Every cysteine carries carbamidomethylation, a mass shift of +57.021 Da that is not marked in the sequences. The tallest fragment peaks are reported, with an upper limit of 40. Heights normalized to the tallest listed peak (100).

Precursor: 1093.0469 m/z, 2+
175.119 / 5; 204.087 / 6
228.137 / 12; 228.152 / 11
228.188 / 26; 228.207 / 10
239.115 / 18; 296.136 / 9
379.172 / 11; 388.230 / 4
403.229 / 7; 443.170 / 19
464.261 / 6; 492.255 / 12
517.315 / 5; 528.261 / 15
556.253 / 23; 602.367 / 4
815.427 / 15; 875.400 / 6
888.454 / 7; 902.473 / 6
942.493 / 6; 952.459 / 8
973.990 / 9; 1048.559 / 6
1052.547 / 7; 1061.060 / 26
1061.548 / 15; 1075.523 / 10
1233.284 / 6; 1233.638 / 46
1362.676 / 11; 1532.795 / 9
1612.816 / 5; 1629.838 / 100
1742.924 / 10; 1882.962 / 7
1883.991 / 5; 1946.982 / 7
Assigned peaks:
y1 +R	175.119
y3 +NV	388.230
y5 +TL	602.367
y7 +HY	902.473
y10 +PFS	1233.638
y11 +E	1362.676
y13 +GL	1532.795
y14 +P	1629.838
y14++	815.427
y15 +L	1742.924
y17 +GM[+15.9949]	1946.982
y17++	973.990
b2 +TH	239.115
b3 +G	296.136
b4 +M[+15.9949]	443.170
b5 +L	556.253
b9	952.459
y14-NH3	1612.816
b4-CH4SO	379.172
b5-CH4SO	492.255
b9-CH4SO	888.454
a5	528.261
Proposed peptide: THGM[+15.9949]LPGLEPFSHYTLNVR (0.99)
Precursor error: +0.3 ppm | Share of listed intensity explained: 67% | Species: Homo sapiens | Stretches of unproven order: T1-H2, G7-L8, P10-S12, H13-Y14, T15-L16, N17-V18

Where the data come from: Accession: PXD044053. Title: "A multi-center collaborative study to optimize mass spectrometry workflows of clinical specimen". The sample analysed here came from Homo sapiens. The sample was digested using trypsin. Fragmentation: HCD.